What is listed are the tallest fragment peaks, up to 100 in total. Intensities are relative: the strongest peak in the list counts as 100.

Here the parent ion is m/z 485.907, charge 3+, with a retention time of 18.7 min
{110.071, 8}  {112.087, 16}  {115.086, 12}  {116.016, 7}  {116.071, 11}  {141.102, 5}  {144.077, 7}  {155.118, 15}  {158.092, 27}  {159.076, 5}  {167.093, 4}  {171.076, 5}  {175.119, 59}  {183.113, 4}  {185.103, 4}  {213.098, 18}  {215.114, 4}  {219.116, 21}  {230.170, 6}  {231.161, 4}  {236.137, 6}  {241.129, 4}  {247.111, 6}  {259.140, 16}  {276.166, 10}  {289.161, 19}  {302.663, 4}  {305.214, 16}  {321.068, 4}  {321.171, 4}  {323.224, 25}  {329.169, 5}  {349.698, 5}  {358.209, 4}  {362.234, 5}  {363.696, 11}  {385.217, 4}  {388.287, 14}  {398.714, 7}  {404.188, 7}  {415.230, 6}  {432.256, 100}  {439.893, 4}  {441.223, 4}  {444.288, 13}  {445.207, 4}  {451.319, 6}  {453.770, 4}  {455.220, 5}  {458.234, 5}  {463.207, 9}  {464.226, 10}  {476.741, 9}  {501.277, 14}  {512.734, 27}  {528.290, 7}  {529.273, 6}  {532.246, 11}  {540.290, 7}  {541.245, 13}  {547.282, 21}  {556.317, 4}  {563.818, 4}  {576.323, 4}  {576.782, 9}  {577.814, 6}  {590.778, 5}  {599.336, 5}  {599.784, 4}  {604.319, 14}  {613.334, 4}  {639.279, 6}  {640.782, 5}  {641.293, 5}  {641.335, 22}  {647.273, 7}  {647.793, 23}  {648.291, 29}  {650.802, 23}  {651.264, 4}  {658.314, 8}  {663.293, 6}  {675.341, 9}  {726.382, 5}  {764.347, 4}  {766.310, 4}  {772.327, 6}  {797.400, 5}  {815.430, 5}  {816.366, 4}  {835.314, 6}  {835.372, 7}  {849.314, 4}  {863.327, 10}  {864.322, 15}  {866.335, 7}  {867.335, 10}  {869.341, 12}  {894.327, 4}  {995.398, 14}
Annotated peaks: 175.119 -> y1, 276.166 -> y2, 432.256 -> y4, 547.282 -> y5, 675.341 -> y6, 835.372 -> y7, 995.398 -> y8, 231.161 -> b1++, 455.220 -> b4++, 512.734 -> b5++, 541.245 -> b6++, 590.778 -> b7++, 158.092 -> y1-NH3, 259.140 -> y2-NH3, 358.209 -> y3-NH3, 415.230 -> y4-NH3, 529.273 -> y5-H2O, 658.314 -> y6-NH3, 329.169 -> y6-H2O++, 604.319 -> b2-NH3, 302.663 -> b2-NH3++, 764.347 -> b3-NH3, 112.087 -> immonium R-NH3, 305.214 -> tag ion
First choice: (+304.21)-RC(+57.02)C(+57.02)QDGVTR
Match confidence: confident
PTMs: a TMTpro tag on the N-terminus, carbamidomethylation on C2 and carbamidomethylation on C3
Chemical formula: C50[13C]7H99N19[15N]2O19S2
Calculated monoisotopic mass: 1454.7043 Da
Matched intensity: 39%
Cleavages seen: 8 of 8
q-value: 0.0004
Observed mass: 1454.699 Da
Order taken from the database: none

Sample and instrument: Sample origin: Homo sapiens. The protease used was trypsin. Instrument used: Orbitrap Exploris 480. Fragmentation used: HCD.